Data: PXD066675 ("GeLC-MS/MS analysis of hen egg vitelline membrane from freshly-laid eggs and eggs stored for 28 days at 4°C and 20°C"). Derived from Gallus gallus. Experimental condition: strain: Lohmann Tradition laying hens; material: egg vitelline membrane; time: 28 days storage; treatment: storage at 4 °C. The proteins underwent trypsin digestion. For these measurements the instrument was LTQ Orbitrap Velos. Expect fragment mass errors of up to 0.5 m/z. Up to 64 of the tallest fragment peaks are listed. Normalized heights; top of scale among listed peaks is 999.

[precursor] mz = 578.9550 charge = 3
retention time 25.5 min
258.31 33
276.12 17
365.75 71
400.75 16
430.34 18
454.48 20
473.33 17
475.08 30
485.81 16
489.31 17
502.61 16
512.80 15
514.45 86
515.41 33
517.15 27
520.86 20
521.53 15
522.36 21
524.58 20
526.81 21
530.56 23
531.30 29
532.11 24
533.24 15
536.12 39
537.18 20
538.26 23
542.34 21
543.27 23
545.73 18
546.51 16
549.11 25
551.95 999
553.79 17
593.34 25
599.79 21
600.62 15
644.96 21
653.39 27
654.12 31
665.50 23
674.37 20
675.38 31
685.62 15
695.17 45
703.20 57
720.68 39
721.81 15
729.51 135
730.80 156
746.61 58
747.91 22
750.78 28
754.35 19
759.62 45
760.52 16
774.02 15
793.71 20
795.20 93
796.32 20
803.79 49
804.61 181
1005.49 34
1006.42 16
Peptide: KFNFHGNC[Carbamidomethyl]HYVLAK
Probability: 99%
Not ruled out: nothing close
Mods: carbamidomethylation on C8
Theoretical neutral mass: 1733.8460 Da
Mass error: -1.6 ppm
Share of listed intensity explained: 16%
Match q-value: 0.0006
Precursor neutral mass: 1733.843 Da
Residues whose order the peaks leave open: N3-F4, G6-C8, V11-L12
Fragment assignments: 531.30 y9(2+), 593.34 y5, 599.79 y10(2+), 653.39 b10(2+), 730.80 y12(2+), 759.62 b12(2+), 795.20 b13(2+), 803.79 y13(2+), 1005.49 b8, 1006.42 b8 iso1